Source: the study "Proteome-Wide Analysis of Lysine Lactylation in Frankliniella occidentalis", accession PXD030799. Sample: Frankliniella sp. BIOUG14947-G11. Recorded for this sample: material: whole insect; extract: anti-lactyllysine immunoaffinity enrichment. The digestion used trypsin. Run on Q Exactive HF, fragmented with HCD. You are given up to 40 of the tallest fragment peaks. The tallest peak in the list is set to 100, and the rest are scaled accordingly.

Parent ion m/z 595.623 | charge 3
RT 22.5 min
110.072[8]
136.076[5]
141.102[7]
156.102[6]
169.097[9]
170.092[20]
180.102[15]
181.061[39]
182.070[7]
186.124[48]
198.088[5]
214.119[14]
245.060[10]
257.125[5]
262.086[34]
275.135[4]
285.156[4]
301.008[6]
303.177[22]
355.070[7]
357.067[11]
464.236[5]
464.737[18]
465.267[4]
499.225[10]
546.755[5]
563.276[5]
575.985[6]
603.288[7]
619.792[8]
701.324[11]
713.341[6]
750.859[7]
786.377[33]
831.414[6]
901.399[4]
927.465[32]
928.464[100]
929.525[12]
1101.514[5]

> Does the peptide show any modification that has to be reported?
Modified: yes (lactylation on K7).

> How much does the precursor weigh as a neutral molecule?
1783.847 Da. Working: subtract the proton mass 1.00728 from the m/z, then multiply by 3.

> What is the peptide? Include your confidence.
NVAVYHK[Lactyl]DSTVSHQQ 0.90

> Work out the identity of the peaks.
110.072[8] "Imm-H"
136.076[5] "Imm-Y"
141.102[7] "unassigned"
156.102[6] "unassigned"
169.097[9] "unassigned"
170.092[20] "unassigned"
180.102[15] "unassigned"
181.061[39] "unassigned"
182.070[7] "unassigned"
186.124[48] "a2"
198.088[5] "y3-NH3(2+)"
214.119[14] "b2"
245.060[10] "unassigned"
257.125[5] "y2-H2O"
262.086[34] "unassigned"
275.135[4] "y2"
285.156[4] "b3"
301.008[6] "unassigned"
303.177[22] "unassigned"
355.070[7] "unassigned"
357.067[11] "unassigned"
464.236[5] "unassigned"
464.737[18] "unassigned"
465.267[4] "unassigned"
499.225[10] "y4"
546.755[5] "unassigned"
563.276[5] "unassigned"
575.985[6] "unassigned"
603.288[7] "unassigned"
619.792[8] "y10(2+)"
701.324[11] "y11(2+)"
713.341[6] "unassigned"
750.859[7] "y12(2+)"
786.377[33] "y7"
831.414[6] "unassigned"
901.399[4] "y8"
927.465[32] "unassigned"
928.464[100] "unassigned"
929.525[12] "unassigned"
1101.514[5] "y9"